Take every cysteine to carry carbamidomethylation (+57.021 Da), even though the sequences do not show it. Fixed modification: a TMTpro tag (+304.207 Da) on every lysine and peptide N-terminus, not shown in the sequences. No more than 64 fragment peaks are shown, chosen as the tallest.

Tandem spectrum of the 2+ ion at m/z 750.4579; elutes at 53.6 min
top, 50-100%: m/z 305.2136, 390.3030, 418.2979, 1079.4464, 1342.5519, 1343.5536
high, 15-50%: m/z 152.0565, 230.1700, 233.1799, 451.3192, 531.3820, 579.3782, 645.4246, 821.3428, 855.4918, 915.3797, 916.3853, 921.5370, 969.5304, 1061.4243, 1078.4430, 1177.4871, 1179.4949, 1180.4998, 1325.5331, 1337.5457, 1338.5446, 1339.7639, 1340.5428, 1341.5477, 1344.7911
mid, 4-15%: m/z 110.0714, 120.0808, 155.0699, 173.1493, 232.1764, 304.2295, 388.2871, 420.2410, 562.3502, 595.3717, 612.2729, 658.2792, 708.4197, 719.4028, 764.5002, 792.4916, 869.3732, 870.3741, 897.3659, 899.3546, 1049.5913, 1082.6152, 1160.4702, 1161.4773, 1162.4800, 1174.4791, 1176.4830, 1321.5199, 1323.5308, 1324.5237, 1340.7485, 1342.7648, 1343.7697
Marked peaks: 451.32: y1, 579.38: y2, 708.42: y3, 855.49: y4, 969.53: y5, 1082.62: y6, 418.30: b1, 531.38: b2, 645.42: b3, 792.49: b4, 921.54: b5, 1049.59: b6, 562.35: y2-NH3, 390.30: a1, 764.50: a4, 120.08: immonium F, 305.21: tag ion
Best hit: IINFEQK (99%)
Calculated monoisotopic mass: 1498.9005 Da
Error: +0.5 ppm
Explained intensity: 35%
Protein match: Superoxide dismutase [Cu-Zn] (SOD1, P00441)
Residues: 18-24
Measured neutral mass: 1498.901 Da
Peptide ends: one end was not made by the enzyme
Order taken from the database: none

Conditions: This one is from Homo sapiens. Sample conditions: strain: PC3; fraction: 17. enzyme=trypsin. Run on Q Exactive, fragmented with HCD.